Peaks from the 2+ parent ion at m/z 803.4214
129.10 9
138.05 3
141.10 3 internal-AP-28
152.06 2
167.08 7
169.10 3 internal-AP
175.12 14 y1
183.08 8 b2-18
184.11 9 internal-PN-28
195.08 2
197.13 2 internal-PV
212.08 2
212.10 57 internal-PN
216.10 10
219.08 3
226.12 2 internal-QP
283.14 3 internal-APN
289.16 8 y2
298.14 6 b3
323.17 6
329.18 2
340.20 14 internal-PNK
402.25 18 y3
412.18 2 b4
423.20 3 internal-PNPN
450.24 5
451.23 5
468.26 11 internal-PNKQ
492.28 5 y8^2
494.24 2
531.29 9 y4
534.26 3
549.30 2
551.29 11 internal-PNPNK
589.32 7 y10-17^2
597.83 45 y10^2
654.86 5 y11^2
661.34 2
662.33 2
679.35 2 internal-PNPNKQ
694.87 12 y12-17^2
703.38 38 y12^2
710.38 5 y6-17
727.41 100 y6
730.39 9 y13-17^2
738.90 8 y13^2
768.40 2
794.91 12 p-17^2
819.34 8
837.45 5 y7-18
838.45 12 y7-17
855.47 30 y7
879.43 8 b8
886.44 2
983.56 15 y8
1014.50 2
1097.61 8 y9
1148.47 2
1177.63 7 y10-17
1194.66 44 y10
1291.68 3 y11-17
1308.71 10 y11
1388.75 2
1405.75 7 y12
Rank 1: (+42.01)-SAPNPNKQPVELNR (confidence 99%)
Mods: acetylation on the N-terminus | Molecular formula: C68H112N22O23 | Precursor error: +0.7 ppm | Matched intensity: 87% | Bond coverage: 12 of 13 | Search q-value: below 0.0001 | Taxon: Phaeocystis antarctica

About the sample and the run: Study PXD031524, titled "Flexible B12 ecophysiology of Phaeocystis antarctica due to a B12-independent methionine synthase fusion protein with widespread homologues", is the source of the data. The sample was taken from Phaeocystis antarctica. Cleavage enzyme: trypsin. The peptides were measured on Q Exactive.